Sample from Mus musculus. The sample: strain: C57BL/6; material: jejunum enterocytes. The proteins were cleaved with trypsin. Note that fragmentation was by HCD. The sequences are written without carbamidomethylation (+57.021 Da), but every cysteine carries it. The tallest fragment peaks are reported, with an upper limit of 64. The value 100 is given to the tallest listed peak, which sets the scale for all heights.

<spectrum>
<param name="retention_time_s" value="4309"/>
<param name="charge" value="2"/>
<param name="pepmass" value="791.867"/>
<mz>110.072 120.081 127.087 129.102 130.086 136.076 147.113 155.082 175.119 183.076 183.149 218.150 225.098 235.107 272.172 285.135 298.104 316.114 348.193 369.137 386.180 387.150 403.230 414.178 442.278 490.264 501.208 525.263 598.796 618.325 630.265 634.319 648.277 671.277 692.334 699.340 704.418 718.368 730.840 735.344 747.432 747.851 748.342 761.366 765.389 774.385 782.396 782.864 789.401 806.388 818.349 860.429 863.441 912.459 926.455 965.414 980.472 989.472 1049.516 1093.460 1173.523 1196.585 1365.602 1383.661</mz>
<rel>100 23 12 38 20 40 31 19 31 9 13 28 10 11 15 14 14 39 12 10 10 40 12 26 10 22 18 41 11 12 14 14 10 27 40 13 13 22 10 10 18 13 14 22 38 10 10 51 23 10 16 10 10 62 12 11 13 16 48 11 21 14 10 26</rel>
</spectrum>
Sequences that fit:
- (+42.01)-ASDAFHFFQSGQAK	probable
Chemical formula: C72H99N19O22
Share of listed intensity explained: 56%
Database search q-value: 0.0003
Source protein: Clustered mitochondria protein homolog (Cluh, Q5SW19)
Position in protein: 977-990
Protein's organism: Mus musculus
Neutral mass: 1581.719 Da
Fragment matches:
110.072: imm H
912.459: y8
782.864: parent-18(2+)
1049.516: y9
525.263: y9(2+)
387.150: b4
316.114: b3
129.102: y1-18
765.389: y7
147.113: y1
218.150: y2
671.277: b6
120.081: imm F
490.264: y5
130.086: y1-17
818.349: b7
634.319: y11(2+)
1196.585: y10
298.104: b3-18
285.135: int FH
403.230: y4
618.325: y6
598.796: y10(2+)
965.414: b8
369.137: b4-18
735.344: y13(2+)
183.076: b2-18